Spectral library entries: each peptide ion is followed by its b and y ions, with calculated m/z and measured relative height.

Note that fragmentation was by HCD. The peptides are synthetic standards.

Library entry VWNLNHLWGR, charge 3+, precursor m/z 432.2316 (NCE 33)
175.119	39	y1
232.140	43	y2
286.155	20	b2
334.685	26	y5++
391.706	30	y6++
418.220	100	y3
448.248	11	y7++
505.270	19	y8++
531.304	84	y4
668.363	67	y5
782.406	82	y6
895.490	30	y7
1009.533	29	y8

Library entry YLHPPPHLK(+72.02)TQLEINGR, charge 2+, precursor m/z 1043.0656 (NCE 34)
175.119	25	y1
232.140	5	y2
346.183	3	y3
414.214	50	b3
459.267	11	y4
588.310	13	y5
690.883	21	y11++
701.394	4	y6
739.410	22	y12++
787.936	68	y13++
829.453	4	y7
836.462	100	y14++
842.431	6	b7
930.500	10	y8
1130.616	14	y9
1243.700	18	y10
1380.759	8	y11
1477.812	37	y12
1574.865	37	y13
1671.918	53	y14

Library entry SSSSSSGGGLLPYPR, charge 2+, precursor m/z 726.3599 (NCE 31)
175.071	13	b2
175.119	32	y1
262.103	5	b3
272.172	15	y2
349.135	1	b4
435.235	5	y3
508.780	1	y10++
532.288	39	y4
552.296	2	y11++
637.242	2	b8
645.372	13	y5
694.264	1	b9
758.456	2	y6
807.348	1	b10
815.477	3	y7
872.499	8	y8
920.432	1	b11
929.520	20	y9
1016.552	14	y10
1017.485	1	b12
1103.584	100	y11
1180.548	1	b13
1190.616	4	y12
1277.648	2	y13
1364.680	1	y14

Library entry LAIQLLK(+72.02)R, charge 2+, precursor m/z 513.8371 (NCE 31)
175.119	32	y1
185.128	70	b2
298.213	10	b3
301.205	1	y4++
365.235	7	y5++
375.235	26	y2
421.777	9	y6++
426.271	10	b4
488.319	52	y3
539.355	4	b5
601.403	91	y4
729.462	100	y5
842.546	46	y6

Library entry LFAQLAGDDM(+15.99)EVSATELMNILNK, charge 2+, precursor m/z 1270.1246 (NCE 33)
147.113	40	y1
261.156	100	y2
261.160	100	b2
332.197	28	b3
374.240	40	y3
460.255	42	b4
487.324	24	y4
573.340	21	b5
601.367	25	y5
732.407	24	y6
845.491	19	y7
1233.651	25	y11

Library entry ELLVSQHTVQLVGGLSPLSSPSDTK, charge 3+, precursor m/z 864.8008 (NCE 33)
147.113	6	y1
243.134	28	b2
248.160	16	y2
356.218	17	b3
363.187	4	y3
450.219	3	y4
454.745	2	b8++
455.286	5	b4
466.240	18	y9++
504.280	4	b9++
509.756	5	y10++
547.272	59	y5
568.309	33	b10++
624.851	15	b11++
634.304	25	y6
674.385	2	b12++
702.896	3	b13++
721.336	36	y7
731.407	3	b14++
807.436	6	b7
834.420	14	y8
893.483	16	y18++
908.484	8	b8
931.473	100	y9
1007.552	22	b9
1018.505	48	y10
1131.589	6	y11
1135.611	45	b10
1175.634	2	y23++
1188.611	11	y12
1245.632	49	y13
1248.695	27	b11
1344.701	7	y14
1347.763	11	b12
1404.785	3	b13
1457.785	2	y15
1461.806	8	b14
1574.890	2	b15
1585.843	1	y16
1661.922	2	b16

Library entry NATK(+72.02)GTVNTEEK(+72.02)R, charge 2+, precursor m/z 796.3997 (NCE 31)
175.119	41	y1
186.087	24	b2
287.135	10	b3
375.235	23	y2
480.243	1	b9++
487.251	5	b4
504.278	10	y3
544.273	4	b5
553.278	5	y9++
609.286	1	b11++
633.320	9	y4
645.320	3	b6
653.336	11	y10++
703.860	3	y11++
709.344	4	b12++
734.368	14	y5
848.411	63	y6
858.432	1	b8
947.479	14	y7
959.479	1	b9
1048.527	25	y8
1088.522	5	b10
1105.548	100	y9
1305.664	22	y10
1406.712	13	y11